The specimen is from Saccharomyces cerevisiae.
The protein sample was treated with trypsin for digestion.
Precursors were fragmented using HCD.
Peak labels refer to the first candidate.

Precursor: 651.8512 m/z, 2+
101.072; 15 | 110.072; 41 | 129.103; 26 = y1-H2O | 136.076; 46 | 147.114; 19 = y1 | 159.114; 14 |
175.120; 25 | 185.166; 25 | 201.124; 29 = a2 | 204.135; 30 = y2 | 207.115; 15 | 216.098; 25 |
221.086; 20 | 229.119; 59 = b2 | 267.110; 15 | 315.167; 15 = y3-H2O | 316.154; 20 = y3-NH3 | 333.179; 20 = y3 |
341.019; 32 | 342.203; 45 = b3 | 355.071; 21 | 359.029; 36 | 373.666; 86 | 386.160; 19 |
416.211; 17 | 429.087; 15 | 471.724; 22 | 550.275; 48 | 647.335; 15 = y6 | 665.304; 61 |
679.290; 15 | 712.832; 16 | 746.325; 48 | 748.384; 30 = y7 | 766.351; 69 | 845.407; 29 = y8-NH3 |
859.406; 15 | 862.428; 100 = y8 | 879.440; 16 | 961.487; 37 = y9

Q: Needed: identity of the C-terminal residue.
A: Lysine (K).

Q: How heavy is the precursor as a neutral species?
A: First m/z − 1.00728, then × 2: 1301.688 Da.

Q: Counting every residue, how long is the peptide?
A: The peptide has 12 residues.

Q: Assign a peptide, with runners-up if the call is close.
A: LDLVNTNTVEGK (prob. 99%)

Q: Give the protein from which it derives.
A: Large ribosomal subunit protein uL4m (YML6, P51998), residues 187 to 198.

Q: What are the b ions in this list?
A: b2 and b3.

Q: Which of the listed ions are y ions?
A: y1, y2, y3, y6, y7, y8 and y9.

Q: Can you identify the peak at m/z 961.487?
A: Assignment for m/z 961.487: y9, i.e. the last 9 residues (VNTNTVEGK), charge 1+.